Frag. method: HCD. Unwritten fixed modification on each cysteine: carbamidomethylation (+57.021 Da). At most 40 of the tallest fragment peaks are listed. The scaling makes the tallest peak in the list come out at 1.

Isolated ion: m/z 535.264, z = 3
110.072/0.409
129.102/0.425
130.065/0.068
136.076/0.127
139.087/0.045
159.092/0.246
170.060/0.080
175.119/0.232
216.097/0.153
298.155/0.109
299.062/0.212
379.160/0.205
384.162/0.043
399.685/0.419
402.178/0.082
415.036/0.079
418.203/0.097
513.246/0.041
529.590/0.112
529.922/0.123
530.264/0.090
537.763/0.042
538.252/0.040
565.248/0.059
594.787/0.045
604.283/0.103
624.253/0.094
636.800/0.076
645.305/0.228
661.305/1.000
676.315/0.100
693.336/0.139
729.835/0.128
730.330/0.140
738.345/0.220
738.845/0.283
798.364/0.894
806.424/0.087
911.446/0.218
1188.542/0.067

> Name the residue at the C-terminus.
Arginine, R.

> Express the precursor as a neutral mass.
1602.770 Da, from (m/z − 1.00728) × 3.

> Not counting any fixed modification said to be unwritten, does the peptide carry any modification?
Modifications to report: none.

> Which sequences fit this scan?
KWTNYIHGWQDR
Est. probability: 0.99

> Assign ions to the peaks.
110.072 [imm H], 136.076 [imm Y], 159.092 [imm W], 175.119 [y1+], 216.097 [internal TN], 298.155 [b2-NH3+], 379.160 [internal TNY], 399.685 [y6++], 402.178 [internal WTN], 418.203 [y3+], 513.246 [b4-NH3+], 529.590 [p-NH3+++], 529.922 [p-NH3+++ isotope], 530.264 [b4+], 537.763 [y8++], 594.787 [y9++], 604.283 [y4+], 636.800 [y10-NH3++], 645.305 [y10++], 661.305 [y5+], 676.315 [b5-NH3+], 693.336 [b5+], 729.835 [y11-NH3++], 730.330 [y11-NH3++ isotope], 738.345 [y11++], 738.845 [y11++ isotope], 798.364 [y6+], 806.424 [b6+], 911.446 [y7+], 1188.542 [y9+]

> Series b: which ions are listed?
b4, b5 and b6.